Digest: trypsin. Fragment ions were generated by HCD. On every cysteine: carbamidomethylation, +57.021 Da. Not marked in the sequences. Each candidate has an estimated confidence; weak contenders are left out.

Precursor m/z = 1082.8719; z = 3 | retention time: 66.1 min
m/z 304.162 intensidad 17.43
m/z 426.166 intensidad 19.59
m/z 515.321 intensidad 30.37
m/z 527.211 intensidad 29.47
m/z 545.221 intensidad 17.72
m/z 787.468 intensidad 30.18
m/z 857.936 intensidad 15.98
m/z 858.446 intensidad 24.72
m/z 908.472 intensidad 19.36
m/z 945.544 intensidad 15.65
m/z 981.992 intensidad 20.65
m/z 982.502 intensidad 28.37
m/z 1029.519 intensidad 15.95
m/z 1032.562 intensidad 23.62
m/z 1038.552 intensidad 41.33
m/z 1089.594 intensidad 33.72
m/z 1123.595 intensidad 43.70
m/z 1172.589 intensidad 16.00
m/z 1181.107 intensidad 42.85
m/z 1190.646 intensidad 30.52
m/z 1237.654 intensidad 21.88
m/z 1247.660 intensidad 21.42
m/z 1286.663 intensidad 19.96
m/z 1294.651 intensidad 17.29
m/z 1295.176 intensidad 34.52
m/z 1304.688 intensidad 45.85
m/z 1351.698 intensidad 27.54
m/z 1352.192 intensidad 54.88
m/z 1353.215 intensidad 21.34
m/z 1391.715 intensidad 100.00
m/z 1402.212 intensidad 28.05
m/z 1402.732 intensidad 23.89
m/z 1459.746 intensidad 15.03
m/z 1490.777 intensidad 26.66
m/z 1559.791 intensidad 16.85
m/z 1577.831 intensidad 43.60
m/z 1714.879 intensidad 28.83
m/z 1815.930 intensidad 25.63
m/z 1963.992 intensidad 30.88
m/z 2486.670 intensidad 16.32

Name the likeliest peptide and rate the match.
EAENTNNLDGILFTHSVSGGTGSGTGSLLLER - 99%

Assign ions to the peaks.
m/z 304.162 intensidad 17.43 [y2]
m/z 426.166 intensidad 19.59 [b4-H2O]
m/z 515.321 intensidad 30.37 [none]
m/z 527.211 intensidad 29.47 [b5-H2O]
m/z 545.221 intensidad 17.72 [b5]
m/z 787.468 intensidad 30.18 [y7]
m/z 857.936 intensidad 15.98 [y18 2+]
m/z 858.446 intensidad 24.72 [none]
m/z 908.472 intensidad 19.36 [y19 2+]
m/z 945.544 intensidad 15.65 [y9]
m/z 981.992 intensidad 20.65 [y20 2+]
m/z 982.502 intensidad 28.37 [y20 2+ isotope]
m/z 1029.519 intensidad 15.95 [y21-H2O 2+]
m/z 1032.562 intensidad 23.62 [y10]
m/z 1038.552 intensidad 41.33 [y21 2+]
m/z 1089.594 intensidad 33.72 [y11]
m/z 1123.595 intensidad 43.70 [y23 2+]
m/z 1172.589 intensidad 16.00 [y24-NH3 2+]
m/z 1181.107 intensidad 42.85 [y24 2+]
m/z 1190.646 intensidad 30.52 [y12]
m/z 1237.654 intensidad 21.88 [y25 2+]
m/z 1247.660 intensidad 21.42 [y13]
m/z 1286.663 intensidad 19.96 [y14-H2O]
m/z 1294.651 intensidad 17.29 [y26 2+]
m/z 1295.176 intensidad 34.52 [none]
m/z 1304.688 intensidad 45.85 [y14]
m/z 1351.698 intensidad 27.54 [y27 2+]
m/z 1352.192 intensidad 54.88 [y27 2+ isotope]
m/z 1353.215 intensidad 21.34 [none]
m/z 1391.715 intensidad 100.00 [y15]
m/z 1402.212 intensidad 28.05 [y28 2+]
m/z 1402.732 intensidad 23.89 [none]
m/z 1459.746 intensidad 15.03 [none]
m/z 1490.777 intensidad 26.66 [y16]
m/z 1559.791 intensidad 16.85 [y17-H2O]
m/z 1577.831 intensidad 43.60 [y17]
m/z 1714.879 intensidad 28.83 [y18]
m/z 1815.930 intensidad 25.63 [y19]
m/z 1963.992 intensidad 30.88 [none]
m/z 2486.670 intensidad 16.32 [none]

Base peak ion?
mz=1391.715; ion=y15; description=the last 15 residues (SGGTGSGTGSLLLER), charge 1+

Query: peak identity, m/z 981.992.
m/z 981.992 is assigned as y20 2+, that is, the last 20 residues (FTHSVSGGTGSGTGSLLLER), charge 2+.